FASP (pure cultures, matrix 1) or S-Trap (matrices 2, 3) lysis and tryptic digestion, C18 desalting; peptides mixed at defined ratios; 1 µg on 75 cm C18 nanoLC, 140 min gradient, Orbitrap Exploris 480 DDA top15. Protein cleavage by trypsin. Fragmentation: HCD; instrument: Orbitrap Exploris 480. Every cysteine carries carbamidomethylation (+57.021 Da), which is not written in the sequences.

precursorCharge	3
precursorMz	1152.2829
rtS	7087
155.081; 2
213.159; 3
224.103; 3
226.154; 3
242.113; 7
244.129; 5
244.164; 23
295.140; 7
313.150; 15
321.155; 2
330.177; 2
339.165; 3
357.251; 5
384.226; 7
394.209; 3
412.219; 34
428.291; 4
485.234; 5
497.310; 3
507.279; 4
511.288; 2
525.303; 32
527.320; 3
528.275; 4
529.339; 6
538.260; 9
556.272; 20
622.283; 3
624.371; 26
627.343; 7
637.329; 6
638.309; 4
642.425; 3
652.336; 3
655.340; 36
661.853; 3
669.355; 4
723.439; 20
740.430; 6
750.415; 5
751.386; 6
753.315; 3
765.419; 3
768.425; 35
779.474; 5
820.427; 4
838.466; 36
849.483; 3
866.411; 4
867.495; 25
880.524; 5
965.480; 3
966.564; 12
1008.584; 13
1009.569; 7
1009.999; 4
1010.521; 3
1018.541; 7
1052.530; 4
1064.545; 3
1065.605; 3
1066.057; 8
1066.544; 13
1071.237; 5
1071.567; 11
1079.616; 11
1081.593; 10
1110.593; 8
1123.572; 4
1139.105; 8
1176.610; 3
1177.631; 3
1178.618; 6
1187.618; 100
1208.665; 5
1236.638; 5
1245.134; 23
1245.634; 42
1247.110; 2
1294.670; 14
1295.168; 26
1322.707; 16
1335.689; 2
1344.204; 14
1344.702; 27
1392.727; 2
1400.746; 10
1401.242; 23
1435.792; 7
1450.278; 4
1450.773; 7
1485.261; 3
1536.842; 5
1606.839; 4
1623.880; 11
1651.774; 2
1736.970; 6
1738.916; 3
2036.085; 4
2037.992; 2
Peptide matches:
1. SGVPGSAVIVVDPGPSPAMLSTINEAGATHLTALPK: secure, 99%
Modified residues: none
Share of listed intensity explained: 78%
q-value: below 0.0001
Precursor neutral mass: 3453.827 Da
Residues whose order the peaks leave open: S1-V3, P4-S6, P15-S16, P17-M19, G27-A28, P35-K36
Assignments:
155.081 int PG
213.159 int VI
224.103 int PGS-H2O
226.154 y2-H2O
242.113 int PGS
244.129 b3
244.164 y2
313.150 int PGSA
339.165 int PGPS
357.251 y3
412.219 int PGSAV
428.291 y4
485.234 b6
525.303 int PGSAVI
528.275 a7
529.339 y5
538.260 b7-H2O
556.272 b7
627.343 a8
637.329 b8-H2O
642.425 y6
655.340 b8
661.853 y13^2
740.430 a9
750.415 b9-H2O
768.425 b9
779.474 y7
849.483 b10-H2O
867.495 b10
880.524 y8
966.564 b11
1008.584 y10
1018.541 y20^2
1071.237 y33^3
1071.567 y33^3+i
1079.616 y11
1081.593 b12
1110.593 y22^2
1139.105 y23^2
1178.618 y24-H2O^2
1187.618 y24^2
1208.665 y12
1236.638 y25-NH3^2
1245.134 y25^2
1245.634 y25^2+i
1294.670 y26^2
1295.168 y26^2+i
1322.707 y13
1335.689 y27-NH3^2
1344.204 y27^2
1344.702 y27^2+i
1400.746 y28^2
1401.242 y28^2+i
1435.792 y14
1450.278 y29^2
1450.773 y29^2+i
1536.842 y15
1606.839 y16-NH3
1623.880 y16
1736.970 y17
2036.085 y20